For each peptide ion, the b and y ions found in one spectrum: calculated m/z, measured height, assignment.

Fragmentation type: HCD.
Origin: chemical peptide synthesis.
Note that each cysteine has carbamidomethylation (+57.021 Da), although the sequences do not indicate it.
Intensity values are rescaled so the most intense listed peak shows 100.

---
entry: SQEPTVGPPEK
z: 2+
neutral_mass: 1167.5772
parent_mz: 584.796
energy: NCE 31
mass_to_charge: [147.113, 216.098, 276.155, 345.140, 373.208, 412.729, 442.193, 470.261, 527.282, 626.351, 642.309, 699.331, 727.398, 824.451, 953.494]
intensity: [1.9, 65.1, 0.3, 21.1, 3.3, 10.2, 0.3, 19.7, 34.6, 9.3, 1.0, 1.1, 7.6, 100.0, 37.3]
ion: ["y1", "b2", "y2", "b3", "y3", "y8++", "b4", "y4", "y5", "y6", "b6", "b7", "y7", "y8", "y9"]

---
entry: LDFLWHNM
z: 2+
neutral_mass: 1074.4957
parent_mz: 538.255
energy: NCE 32
mass_to_charge: [150.058, 229.118, 264.101, 376.187, 401.160, 587.240, 847.392, 962.419]
intensity: [38.5, 62.0, 9.2, 21.3, 100.0, 63.1, 40.2, 27.9]
ion: ["y1", "b2", "y2", "b3", "y3", "y4", "y6", "y7"]

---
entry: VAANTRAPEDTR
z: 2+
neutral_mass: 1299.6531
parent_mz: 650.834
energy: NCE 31
mass_to_charge: [171.113, 175.119, 242.150, 276.167, 356.193, 391.194, 473.241, 563.778, 565.781, 601.300, 613.342, 617.289, 684.379, 688.326, 910.474, 1025.501, 1126.549]
intensity: [2.5, 3.3, 0.9, 100.0, 0.6, 2.2, 0.3, 0.3, 0.6, 0.5, 2.3, 2.9, 1.7, 3.1, 3.0, 64.7, 2.0]
ion: ["b2", "y1", "b3", "y2", "b4", "y3", "y8++", "b11++", "y10++", "y11++", "b6", "y5", "b7", "y6", "b9", "b10", "b11"]

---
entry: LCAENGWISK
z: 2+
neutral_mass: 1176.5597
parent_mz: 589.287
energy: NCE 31
mass_to_charge: [147.113, 234.145, 274.122, 345.159, 347.229, 590.330, 704.373, 833.415, 904.452, 1064.483]
intensity: [25.7, 71.7, 96.8, 18.6, 30.4, 37.0, 17.1, 26.3, 100.0, 23.1]
ion: ["y1", "y2", "b2", "b3", "y3", "y5", "y6", "y7", "y8", "y9"]

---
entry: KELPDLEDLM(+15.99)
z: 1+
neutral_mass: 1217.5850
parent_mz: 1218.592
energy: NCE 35
mass_to_charge: [166.053, 258.145, 279.137, 371.229, 394.164, 468.282, 523.207, 583.309, 636.291, 696.393, 825.435, 848.371, 940.462, 961.455, 1053.546]
intensity: [30.1, 14.9, 22.6, 68.6, 8.2, 2.2, 7.7, 94.9, 10.1, 51.9, 58.5, 77.1, 100.0, 15.8, 47.3]
ion: ["y1", "b2", "y2", "b3", "y3", "b4", "y4", "b5", "y5", "b6", "b7", "y7", "b8", "y8", "b9"]